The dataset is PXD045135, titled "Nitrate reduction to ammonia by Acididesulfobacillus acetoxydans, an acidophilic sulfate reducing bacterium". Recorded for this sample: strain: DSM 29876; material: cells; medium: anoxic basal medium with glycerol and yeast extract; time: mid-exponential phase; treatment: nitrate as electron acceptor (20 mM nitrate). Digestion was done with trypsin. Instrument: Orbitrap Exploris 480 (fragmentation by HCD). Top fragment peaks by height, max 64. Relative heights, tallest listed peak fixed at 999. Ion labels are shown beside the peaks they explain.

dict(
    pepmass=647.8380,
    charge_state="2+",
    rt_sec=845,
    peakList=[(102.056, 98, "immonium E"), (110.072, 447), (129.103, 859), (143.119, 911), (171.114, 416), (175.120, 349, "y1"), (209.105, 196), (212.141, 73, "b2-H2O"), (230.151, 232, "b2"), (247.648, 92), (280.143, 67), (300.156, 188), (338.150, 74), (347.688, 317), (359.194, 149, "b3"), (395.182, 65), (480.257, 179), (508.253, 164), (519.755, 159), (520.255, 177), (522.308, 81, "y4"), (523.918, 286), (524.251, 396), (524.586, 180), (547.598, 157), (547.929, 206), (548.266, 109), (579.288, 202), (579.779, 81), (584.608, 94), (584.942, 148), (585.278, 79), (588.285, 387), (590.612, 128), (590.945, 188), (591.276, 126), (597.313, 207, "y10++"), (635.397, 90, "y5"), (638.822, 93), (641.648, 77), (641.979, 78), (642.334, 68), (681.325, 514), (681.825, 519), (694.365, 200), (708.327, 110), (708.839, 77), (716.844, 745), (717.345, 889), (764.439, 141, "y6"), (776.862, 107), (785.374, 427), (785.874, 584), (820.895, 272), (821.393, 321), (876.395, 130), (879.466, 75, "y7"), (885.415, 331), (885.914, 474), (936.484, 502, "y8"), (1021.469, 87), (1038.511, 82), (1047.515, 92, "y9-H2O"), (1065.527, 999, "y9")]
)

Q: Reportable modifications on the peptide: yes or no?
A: No.

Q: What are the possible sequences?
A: TKEGDEILYAR 99%
Another precursor seems to contribute: GIEAHAWHGATDAEYRR (3+), giving 171.11 b2, 300.16 b3, 508.25 b5, 579.29 b6, 694.37 y5